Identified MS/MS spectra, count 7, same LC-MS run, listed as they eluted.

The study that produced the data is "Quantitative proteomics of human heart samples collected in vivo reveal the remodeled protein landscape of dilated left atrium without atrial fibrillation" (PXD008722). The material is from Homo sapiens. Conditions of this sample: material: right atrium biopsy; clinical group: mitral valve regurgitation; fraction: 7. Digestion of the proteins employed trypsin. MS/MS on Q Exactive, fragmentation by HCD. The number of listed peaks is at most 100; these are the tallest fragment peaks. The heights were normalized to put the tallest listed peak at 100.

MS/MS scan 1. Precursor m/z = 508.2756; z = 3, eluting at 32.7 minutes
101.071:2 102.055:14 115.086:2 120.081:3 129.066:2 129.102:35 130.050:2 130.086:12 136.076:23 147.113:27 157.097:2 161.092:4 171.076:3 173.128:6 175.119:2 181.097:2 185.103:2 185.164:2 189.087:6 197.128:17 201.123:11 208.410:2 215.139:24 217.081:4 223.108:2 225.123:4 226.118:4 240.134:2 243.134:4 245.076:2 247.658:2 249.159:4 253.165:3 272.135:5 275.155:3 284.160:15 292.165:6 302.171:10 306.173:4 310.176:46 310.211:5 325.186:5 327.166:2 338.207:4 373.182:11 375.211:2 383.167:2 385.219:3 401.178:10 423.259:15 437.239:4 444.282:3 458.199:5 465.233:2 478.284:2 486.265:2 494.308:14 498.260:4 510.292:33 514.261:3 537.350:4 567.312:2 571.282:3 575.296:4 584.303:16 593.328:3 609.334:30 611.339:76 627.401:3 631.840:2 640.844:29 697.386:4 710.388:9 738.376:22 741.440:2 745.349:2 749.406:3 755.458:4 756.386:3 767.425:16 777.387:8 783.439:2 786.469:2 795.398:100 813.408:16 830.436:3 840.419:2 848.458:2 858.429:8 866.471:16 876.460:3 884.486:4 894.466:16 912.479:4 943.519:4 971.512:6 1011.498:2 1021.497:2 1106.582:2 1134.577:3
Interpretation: ELIRDEGVTSLYK
Match probability: 99%
Could also be: none
Monoisotopic mass: 1521.8039 Da
Precursor error: +0.7 ppm
Explained intensity: 80%
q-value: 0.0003
From protein: Mitochondrial carnitine/acylcarnitine carrier protein (SLC25A20, O43772)
Species: Homo sapiens
Assigned peaks: 795.398 b7-H2O | 611.339 y5 | 310.176 y2 | 129.102 y1-H2O | 510.292 y4 | 609.334 b5-H2O | 640.844 y11^2+ | 147.113 y1 | 215.139 a2 | 136.076 imm(Y) | 738.376 b6-H2O | 894.466 b8-H2O | 584.303 y10^2+ | 767.425 y7 | 813.408 b7 | 423.259 y3 | 284.160 int. TSL-H2O | 102.055 a1 | 494.308 b4-H2O | 130.086 y1-NH3 | 201.123 int. VT | 302.171 int. TSL | 401.178 int. RDE | 189.087 int. TS | 292.165 y2-H2O | 173.128 int. VT-CO | 272.135 int. RD | 458.199 int. RDEG | 884.486 a8 | 575.296 y10-H2O^2+ | 697.386 y12^2+ | 306.173 y5^2+ | 225.123 b2-H2O | 338.207 b3-H2O | 217.081 int. DE-CO | 161.092 int. TS-CO | 498.260 b9-H2O^2+ | 243.134 b2 | 912.479 b8 | 514.261 int. IRDE | 593.328 y5-H2O | 171.076 int. TS-H2O | 385.219 int. IRD | 756.386 b6 | 465.233 int. TSLY | 245.076 int. DE | 247.658 b4-H2O^2+ | 157.097 int. GV | 631.840 y11-H2O^2+ | 375.211 y7-H2O^2+ | 1011.498 y9 | 383.167 int. RDE-H2O

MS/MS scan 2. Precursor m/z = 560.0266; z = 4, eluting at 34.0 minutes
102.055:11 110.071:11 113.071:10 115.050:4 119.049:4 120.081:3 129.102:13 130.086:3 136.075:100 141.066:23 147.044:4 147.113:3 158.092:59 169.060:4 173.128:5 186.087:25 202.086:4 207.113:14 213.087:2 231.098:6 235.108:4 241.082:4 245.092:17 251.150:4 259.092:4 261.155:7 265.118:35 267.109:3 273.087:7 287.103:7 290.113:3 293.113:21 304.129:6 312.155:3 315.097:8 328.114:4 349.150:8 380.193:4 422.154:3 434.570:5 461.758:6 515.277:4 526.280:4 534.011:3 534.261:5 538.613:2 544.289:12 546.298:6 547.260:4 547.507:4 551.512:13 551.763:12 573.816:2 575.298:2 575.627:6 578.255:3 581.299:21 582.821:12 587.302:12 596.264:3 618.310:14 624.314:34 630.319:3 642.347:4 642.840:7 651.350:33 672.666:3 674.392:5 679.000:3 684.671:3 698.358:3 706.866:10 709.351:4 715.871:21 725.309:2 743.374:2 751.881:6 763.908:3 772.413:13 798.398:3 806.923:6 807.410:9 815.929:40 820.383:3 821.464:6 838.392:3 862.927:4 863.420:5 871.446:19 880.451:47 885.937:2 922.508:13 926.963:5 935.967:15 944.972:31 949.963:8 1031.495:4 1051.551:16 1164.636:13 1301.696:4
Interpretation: NAYEESLEHLETFKRENK
Match probability: 99%
Could also be: none
Monoisotopic mass: 2236.0760 Da
Precursor error: +0.6 ppm
Explained intensity: 71%
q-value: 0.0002
Assigned peaks: 136.075 imm(Y) | 158.092 a2 | 880.451 y14^2+ | 815.929 y13^2+ | 265.118 int. YE-CO | 651.350 y10^2+ | 944.972 y15^2+ | 186.087 b2 | 715.871 y11^2+ | 293.113 int. YE | 871.446 y14-H2O^2+ | 1051.551 y8 | 935.967 y15-H2O^2+ | 207.113 int. AY-CO | 1164.636 y9 | 772.413 y12^2+ | 129.102 y1-H2O | 922.508 y7 | 587.302 y14^3+ | 582.821 y9^2+ | 544.289 y13^3+ | 102.055 imm(E) | 110.071 imm(H) | 706.866 y11-H2O^2+ | 807.410 y13-NH3^2+ | 349.150 b3 | 642.840 y10-NH3^2+ | 261.155 y2 | 231.098 int. ET | 821.464 y6 | 461.758 y7^2+ | 806.923 y13-H2O^2+ | 546.298 y4 | 674.392 y5 | 434.570 y10^3+ | 380.193 int. LEH | 241.082 int. EE-H2O | 642.347 y10-H2O^2+ | 1301.696 y10 | 235.108 int. AY | 526.280 y8^2+ | 515.277 y12^3+ | 169.060 b2-NH3 | 259.092 int. EE | 251.150 int. HL | 684.671 y16^3+ | 630.319 y15^3+ | 147.113 y1 | 267.109 int. EH | 120.081 imm(F) | 422.154 int. YEE | 130.086 y1-NH3 | 573.816 y9-H2O^2+ | 213.087 int. ET-H2O

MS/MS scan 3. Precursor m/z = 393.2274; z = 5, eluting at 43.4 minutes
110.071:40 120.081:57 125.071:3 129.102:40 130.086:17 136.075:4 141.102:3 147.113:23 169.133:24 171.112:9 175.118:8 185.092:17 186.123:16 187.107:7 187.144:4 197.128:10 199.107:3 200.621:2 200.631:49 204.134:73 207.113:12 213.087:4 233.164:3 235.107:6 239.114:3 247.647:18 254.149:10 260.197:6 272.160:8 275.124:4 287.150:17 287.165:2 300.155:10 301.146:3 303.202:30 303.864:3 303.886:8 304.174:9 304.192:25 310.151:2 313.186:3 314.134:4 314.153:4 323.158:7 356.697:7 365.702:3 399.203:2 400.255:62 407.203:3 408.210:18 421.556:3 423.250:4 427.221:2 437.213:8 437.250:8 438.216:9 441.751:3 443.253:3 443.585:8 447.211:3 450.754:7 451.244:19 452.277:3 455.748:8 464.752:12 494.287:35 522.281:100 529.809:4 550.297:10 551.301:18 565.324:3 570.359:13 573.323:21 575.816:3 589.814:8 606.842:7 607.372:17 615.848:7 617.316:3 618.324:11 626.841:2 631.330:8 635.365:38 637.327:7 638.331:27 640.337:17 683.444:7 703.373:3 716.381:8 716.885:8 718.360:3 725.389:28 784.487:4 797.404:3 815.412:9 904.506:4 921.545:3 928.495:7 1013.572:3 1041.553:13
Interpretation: FRFALPTAHHTLGLPVGK
Match probability: 99%
Could also be: none
Monoisotopic mass: 1961.0999 Da
Precursor error: +0.3 ppm
Explained intensity: 70%
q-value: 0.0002
From protein: NADH-cytochrome b5 reductase 1 (CYB5R1, Q9UHQ9)
Species: Homo sapiens
Assigned peaks: 522.281 b4 | 204.134 y2 | 400.255 y4 | 120.081 imm(F) | 200.631 y4^2+ | 110.071 imm(H) | 129.102 y1-H2O | 635.365 b5 | 494.287 a4 | 303.202 y3 | 725.389 b13^2+ | 169.133 int. PV-CO | 147.113 y1 | 451.244 b3 | 287.150 b2-NH3 | 130.086 y1-NH3 | 607.372 a5 | 640.337 b11^2+ | 186.123 y2-H2O | 1041.553 b9 | 570.359 y6 | 197.128 int. PV | 254.149 int. PVG | 304.174 b2 | 171.112 int. LG | 716.885 b13-H2O^2+ isotope | 631.330 b11-H2O^2+ | 716.381 b13-H2O^2+ | 272.160 int. TLG | 589.814 b10^2+ | 683.444 y7 | 615.848 y12^2+ | 187.107 y2-NH3 | 606.842 y12-H2O^2+ | 904.506 b8 | 784.487 y8 | 423.250 a3 | 275.124 int. HH | 529.809 y10^2+ | 407.203 int. PTAH | 921.545 y9 | 443.253 y13^3+ | 1013.572 a9 | 447.211 int. TAHH | 452.277 y9-H2O^2+ | 565.324 y11^2+ | 199.107 int. PT | 239.114 int. HT | 310.151 int. TAH

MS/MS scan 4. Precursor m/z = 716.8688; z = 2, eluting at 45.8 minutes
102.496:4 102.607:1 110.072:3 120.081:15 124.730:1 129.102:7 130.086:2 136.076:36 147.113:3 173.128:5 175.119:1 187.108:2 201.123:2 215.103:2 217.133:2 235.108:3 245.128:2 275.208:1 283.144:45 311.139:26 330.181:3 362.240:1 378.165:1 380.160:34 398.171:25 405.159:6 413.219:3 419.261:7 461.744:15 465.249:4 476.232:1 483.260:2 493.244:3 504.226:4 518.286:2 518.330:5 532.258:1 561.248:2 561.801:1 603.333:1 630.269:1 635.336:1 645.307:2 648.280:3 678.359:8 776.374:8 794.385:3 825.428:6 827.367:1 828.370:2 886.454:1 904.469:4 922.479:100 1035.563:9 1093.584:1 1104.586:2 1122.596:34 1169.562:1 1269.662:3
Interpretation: YFSLPFC[Carbamidomethyl]VGSKK
Match probability: 99%
Could also be: none
Monoisotopic mass: 1431.7221 Da
Precursor error: +0.7 ppm
Explained intensity: 90%
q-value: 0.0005
From protein: Transmembrane 9 superfamily member 3 (TM9SF3, Q9HD45)
Species: Homo sapiens
Assigned peaks: 922.479 y8 | 283.144 a2 | 136.076 imm(Y) | 380.160 b3-H2O | 1122.596 y10 | 311.139 b2 | 398.171 b3 | 120.081 imm(F) | 461.744 y8^2+ | 1035.563 y9 | 678.359 y6 | 419.261 y4 | 129.102 y1-H2O | 825.428 y7 | 405.159 int. PFC[Carbamidomethyl] | 518.330 y5 | 173.128 int. SL-CO | 904.469 y8-H2O | 504.226 int. PFC[Carbamidomethyl]V | 1269.662 y11 | 235.108 int. FS | 493.244 b4-H2O | 648.280 int. PFC[Carbamidomethyl]VGS | 147.113 y1 | 413.219 y7^2+ | 518.286 y9^2+ | 245.128 int. PF | 1104.586 y10-H2O | 217.133 int. PF-CO | 130.086 y1-NH3 | 561.248 int. PFC[Carbamidomethyl]VG | 201.123 int. SL | 362.240 y3 | 635.336 y11^2+ | 275.208 y2 | 561.801 y10^2+

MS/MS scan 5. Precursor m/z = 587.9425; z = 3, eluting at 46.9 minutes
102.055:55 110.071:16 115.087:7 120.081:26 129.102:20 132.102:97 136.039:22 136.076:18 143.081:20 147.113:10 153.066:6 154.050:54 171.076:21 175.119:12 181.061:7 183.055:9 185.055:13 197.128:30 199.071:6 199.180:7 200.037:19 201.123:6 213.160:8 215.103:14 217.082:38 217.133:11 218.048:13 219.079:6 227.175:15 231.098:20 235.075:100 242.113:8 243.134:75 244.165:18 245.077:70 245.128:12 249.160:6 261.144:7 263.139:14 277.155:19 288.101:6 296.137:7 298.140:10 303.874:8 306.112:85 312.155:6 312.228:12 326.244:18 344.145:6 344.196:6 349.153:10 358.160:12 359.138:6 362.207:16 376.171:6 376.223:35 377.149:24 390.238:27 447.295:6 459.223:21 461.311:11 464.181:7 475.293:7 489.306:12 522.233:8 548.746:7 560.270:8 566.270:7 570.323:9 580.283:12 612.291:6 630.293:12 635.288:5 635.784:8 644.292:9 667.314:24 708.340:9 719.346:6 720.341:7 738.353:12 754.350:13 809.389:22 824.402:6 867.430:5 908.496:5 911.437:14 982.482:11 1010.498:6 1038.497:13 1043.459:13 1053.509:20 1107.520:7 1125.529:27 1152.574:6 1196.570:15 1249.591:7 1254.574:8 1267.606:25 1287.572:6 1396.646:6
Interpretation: SM[Oxidation]AASGNLGHTPFVDEL
Match probability: 99%
Could also be: none
Monoisotopic mass: 1760.8039 Da
Precursor error: +1.0 ppm
Explained intensity: 39%
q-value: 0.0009
From protein: Cytochrome b-c1 complex subunit 2, mitochondrial (UQCRC2, P22695)
Species: Homo sapiens
Assigned peaks: 235.075 b2 | 132.102 y1 | 306.112 b3 | 243.134 y2-H2O | 102.055 imm(E) | 120.081 imm(F) | 377.149 b4 | 171.076 b2-CH4SO | 459.223 int. PFVD | 110.071 imm(H) | 1043.459 b11 | 358.160 y3-H2O | 349.153 a4 | 644.292 b13^2+ | 242.113 b3-CH4SO | 522.233 b11^2+ | 635.784 b13-NH3^2+ | 296.137 int. GHT | 464.181 b5 | 261.144 y2 | 720.341 y14-NH3^2+ | 288.101 b3-H2O | 344.196 int. PFV | 376.171 y3 | 344.145 int. VDE | 359.138 b4-H2O | 1287.572 b13 | 635.288 b13-H2O^2+

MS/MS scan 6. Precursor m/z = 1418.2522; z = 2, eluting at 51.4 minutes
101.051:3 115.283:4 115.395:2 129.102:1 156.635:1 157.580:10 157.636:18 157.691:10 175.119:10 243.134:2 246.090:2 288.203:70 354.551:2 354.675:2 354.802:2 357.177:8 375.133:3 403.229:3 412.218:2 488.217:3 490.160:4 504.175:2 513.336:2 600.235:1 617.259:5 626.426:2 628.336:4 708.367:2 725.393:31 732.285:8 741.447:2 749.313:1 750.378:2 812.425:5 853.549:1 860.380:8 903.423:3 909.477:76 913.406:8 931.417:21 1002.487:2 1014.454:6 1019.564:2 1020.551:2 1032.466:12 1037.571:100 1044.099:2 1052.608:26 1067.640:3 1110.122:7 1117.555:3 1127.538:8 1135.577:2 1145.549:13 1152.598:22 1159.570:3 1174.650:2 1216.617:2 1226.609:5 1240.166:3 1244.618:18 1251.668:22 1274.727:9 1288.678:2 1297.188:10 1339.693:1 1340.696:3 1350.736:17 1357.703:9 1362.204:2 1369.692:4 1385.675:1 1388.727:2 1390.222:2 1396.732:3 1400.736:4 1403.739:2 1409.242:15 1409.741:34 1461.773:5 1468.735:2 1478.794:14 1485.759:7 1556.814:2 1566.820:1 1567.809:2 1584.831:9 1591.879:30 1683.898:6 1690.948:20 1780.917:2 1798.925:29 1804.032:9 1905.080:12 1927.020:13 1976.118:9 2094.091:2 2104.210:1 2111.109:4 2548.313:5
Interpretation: IENMEDKATLVLQVVDKPSPPQDLR
Match probability: 99%
Could also be: none
Monoisotopic mass: 2834.4848 Da
Precursor error: +1.8 ppm
Explained intensity: 88%
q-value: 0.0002
From protein: Myosin-binding protein C, cardiac-type (MYBPC3, Q14896)
Species: Homo sapiens
Assigned peaks: 1037.571 y9 | 909.477 y8 | 288.203 y2 | 1409.741 p-NH3^2+ | 725.393 y6 | 1591.879 y14 | 1798.925 b16 | 1052.608 y19^2+ | 1251.668 y11 | 1152.598 y10 | 931.417 b8 | 1690.948 y15 | 1244.618 b11 | 1350.736 y12 | 1409.242 p-H2O^2+ | 1478.794 y13 | 1145.549 b10 | 1927.020 b17 | 1905.080 y17 | 1032.466 b9 | 175.119 y1 | 1297.188 y23^2+ | 1357.703 b12 | 1804.032 y16 | 1976.118 y18 | 1584.831 b14 | 1127.538 b10-H2O | 357.177 b3 | 913.406 b8-H2O | 732.285 b6 | 860.380 b7 | 1485.759 b13 | 1110.122 y20^2+ | 1014.454 b9-H2O | 1683.898 b15 | 2548.313 b23 | 812.425 y7 | 617.259 b5 | 1461.773 y13-NH3 | 1226.609 b11-H2O | 490.160 int. NMED | 2111.109 b19 | 628.336 y5 | 488.217 b4 | 403.229 y3 | 903.423 a8 | 1117.555 a10 | 1240.166 y22^2+ | 375.133 int. ENM | 1019.564 y9-H2O | 246.090 int. NM | 1044.099 y19-NH3^2+ | 1020.551 y9-NH3 | 243.134 b2 | 1174.650 y21^2+ | 1567.809 b14-NH3 | 708.367 y6-NH3 | 2094.091 b19-NH3 | 1288.678 y23-NH3^2+ | 1468.735 b13-NH3 | 1135.577 y10-NH3 | 1216.617 a11 | 504.175 int. ENME | 1780.917 b16-H2O | 2104.210 y19 | 600.235 b5-NH3 | 1566.820 b14-H2O | 1339.693 b12-H2O

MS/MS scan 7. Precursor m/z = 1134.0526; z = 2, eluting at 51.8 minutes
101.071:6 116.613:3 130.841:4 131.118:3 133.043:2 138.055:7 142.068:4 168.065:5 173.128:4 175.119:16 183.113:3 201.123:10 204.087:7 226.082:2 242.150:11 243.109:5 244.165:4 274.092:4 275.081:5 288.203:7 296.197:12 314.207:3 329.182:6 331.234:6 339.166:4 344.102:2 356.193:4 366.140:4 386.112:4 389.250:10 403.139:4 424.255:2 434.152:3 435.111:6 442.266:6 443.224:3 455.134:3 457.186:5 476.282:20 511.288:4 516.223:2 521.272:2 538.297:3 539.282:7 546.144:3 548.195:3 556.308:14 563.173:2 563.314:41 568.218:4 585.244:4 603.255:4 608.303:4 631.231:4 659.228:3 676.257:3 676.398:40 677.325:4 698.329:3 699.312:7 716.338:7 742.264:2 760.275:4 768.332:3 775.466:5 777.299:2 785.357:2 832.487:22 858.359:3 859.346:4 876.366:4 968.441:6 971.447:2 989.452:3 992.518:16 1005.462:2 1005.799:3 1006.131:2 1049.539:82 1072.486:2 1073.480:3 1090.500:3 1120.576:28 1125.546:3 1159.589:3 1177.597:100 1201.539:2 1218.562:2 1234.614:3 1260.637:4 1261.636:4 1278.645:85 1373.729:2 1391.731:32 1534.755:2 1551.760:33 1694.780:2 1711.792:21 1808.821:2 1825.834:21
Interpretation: LSLQNC[Carbamidomethyl]C[Carbamidomethyl]LTGAGC[Carbamidomethyl]GVLSSTLR
Match probability: 99%
Could also be: none
Monoisotopic mass: 2266.0868 Da
Precursor error: +1.7 ppm
Explained intensity: 85%
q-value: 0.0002
From protein: Ribonuclease inhibitor (RNH1, P13489)
Species: Homo sapiens
Assigned peaks: 1177.597 y12 | 1278.645 y13 | 1049.539 y10 | 563.314 y5 | 676.398 y6 | 1551.760 y15 | 1391.731 y14 | 1120.576 y11 | 832.487 y8 | 1711.792 y16 | 1825.834 y17 | 476.282 y4 | 175.119 y1 | 992.518 y9 | 556.308 b5 | 296.197 b3-H2O | 242.150 int. LQ | 389.250 y3 | 201.123 b2 | 699.312 b6-NH3 | 288.203 y2 | 716.338 b6 | 539.282 b5-NH3 | 968.441 y18-H2O^2+ | 329.182 int. SLQ | 442.266 b4 | 435.111 int. NC[Carbamidomethyl]C[Carbamidomethyl] | 101.071 imm(Q) | 775.466 y7 | 243.109 int. QN | 275.081 int. NC[Carbamidomethyl] | 173.128 a2 | 356.193 int. LQN | 876.366 b7 | 403.139 int. QNC[Carbamidomethyl] | 859.346 b7-NH3 | 1261.636 y13-H2O isotope | 1260.637 y13-H2O | 1125.546 p-NH3^2+ | 548.195 int. NC[Carbamidomethyl]C[Carbamidomethyl]L | 989.452 b8 | 858.359 b7-H2O | 443.224 int. SLQN | 538.297 b5-H2O | 698.329 b6-H2O | 183.113 b2-H2O | 434.152 int. C[Carbamidomethyl]C[Carbamidomethyl]L | 1073.480 b9-NH3 | 1159.589 y12-H2O | 314.207 b3 | 1090.500 b9 | 516.223 int. LQNC[Carbamidomethyl] | 563.173 int. QNC[Carbamidomethyl]C[Carbamidomethyl] | 1072.486 b9-H2O | 1201.539 b11-NH3 | 1808.821 y17-NH3 | 1218.562 b11 | 133.043 imm(C(cam)) | 971.447 b8-H2O | 1373.729 y14-H2O | 424.255 b4-H2O